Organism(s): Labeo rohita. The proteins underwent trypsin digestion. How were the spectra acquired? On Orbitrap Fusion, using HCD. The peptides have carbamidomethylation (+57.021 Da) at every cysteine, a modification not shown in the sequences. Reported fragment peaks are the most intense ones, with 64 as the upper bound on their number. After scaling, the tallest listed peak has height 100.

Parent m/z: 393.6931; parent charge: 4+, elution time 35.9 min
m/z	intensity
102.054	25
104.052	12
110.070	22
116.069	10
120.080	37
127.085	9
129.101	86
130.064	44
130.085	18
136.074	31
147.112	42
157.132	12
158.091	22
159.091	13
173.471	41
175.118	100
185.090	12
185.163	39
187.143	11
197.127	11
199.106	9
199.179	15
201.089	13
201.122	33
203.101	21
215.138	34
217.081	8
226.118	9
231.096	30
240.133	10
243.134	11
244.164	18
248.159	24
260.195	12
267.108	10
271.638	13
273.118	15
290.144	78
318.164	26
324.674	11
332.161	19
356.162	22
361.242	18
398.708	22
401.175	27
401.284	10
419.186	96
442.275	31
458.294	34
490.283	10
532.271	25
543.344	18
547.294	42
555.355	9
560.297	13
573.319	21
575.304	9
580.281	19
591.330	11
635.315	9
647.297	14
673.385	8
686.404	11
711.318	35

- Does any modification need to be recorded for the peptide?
  Modifications to report: none.

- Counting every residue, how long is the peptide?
  13 residues.

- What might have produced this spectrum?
  NKHEAMITDLEDR
Estimated confidence: firm

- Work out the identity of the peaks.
  175.118 y1 | 419.186 y3 | 290.144 y2 | 711.318 b6 | 401.175 y3-H2O | 102.054 imm. E | 532.271 y4 | 110.070 imm. H | 356.162 b6++ | 158.091 y1-NH3 | 580.281 b5 | 273.118 y2-NH3 | 647.297 y5 | 201.089 y3-H2O++ | 104.052 imm. M | 226.118 b2-NH3

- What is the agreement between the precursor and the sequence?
  Error in ppm: +1.5 (calculated m/z 393.6925).

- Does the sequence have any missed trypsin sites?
  1 skipped, after K2.

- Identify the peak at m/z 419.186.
  m/z 419.186 = y3; the last 3 residues (EDR), charge 1+.